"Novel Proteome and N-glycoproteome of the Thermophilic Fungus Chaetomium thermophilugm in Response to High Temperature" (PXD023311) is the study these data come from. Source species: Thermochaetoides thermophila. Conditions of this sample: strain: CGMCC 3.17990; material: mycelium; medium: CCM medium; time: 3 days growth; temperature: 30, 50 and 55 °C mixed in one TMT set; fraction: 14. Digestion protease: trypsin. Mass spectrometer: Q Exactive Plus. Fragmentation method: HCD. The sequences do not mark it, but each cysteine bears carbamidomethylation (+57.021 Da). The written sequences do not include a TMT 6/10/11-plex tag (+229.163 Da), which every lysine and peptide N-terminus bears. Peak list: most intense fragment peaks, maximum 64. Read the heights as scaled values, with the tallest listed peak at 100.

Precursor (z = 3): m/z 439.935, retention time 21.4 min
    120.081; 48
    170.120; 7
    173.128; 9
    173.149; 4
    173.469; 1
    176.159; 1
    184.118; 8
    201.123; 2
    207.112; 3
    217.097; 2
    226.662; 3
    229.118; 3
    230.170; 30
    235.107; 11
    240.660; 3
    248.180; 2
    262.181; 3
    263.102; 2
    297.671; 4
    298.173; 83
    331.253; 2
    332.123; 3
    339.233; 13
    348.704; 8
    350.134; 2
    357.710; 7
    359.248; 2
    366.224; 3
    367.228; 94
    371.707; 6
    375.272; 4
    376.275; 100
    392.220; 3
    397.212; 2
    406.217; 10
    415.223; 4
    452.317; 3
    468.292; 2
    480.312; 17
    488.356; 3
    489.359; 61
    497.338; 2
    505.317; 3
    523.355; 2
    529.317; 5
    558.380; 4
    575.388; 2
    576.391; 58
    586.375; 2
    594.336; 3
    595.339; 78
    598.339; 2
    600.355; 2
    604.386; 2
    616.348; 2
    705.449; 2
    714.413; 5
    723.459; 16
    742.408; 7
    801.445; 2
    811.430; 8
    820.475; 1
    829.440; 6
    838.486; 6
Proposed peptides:
- HIDFSLK [confident, 99%]
Modified residues: only the fixed ones
Chemical formula: C56[13C]8H102N12[15N]2O15
Monoisotopic mass: 1316.7858 Da
Matched intensity: 89%
Cleavages seen: 6 of 6
Organism: Chaetomium thermophilum
Neutral mass: 1316.783 Da
What each peak is: 120.081 immonium F, 173.128 internal SL-CO, 184.118 b1^2, 201.123 internal SL, 207.112 internal FS-CO, 217.097 internal FS-H2O, 229.118 internal ID, 230.170 whole tag, 235.107 internal FS, 240.660 b2^2, 263.102 internal DF, 298.173 b3^2, 332.123 internal DFS-H2O, 339.233 a1, 350.134 internal DFS, 359.248 y1-NH3, 367.228 b1, 371.707 b4^2, 376.275 y1, 406.217 b5-H2O^2, 415.223 b5^2, 452.317 a2, 480.312 b2, 489.359 y2, 558.380 y3-H2O, 576.391 y3, 595.339 b3, 705.449 y4-H2O, 714.413 a4, 723.459 y4, 742.408 b4, 801.445 a5, 811.430 b5-H2O, 820.475 y5-H2O, 829.440 b5, 838.486 y5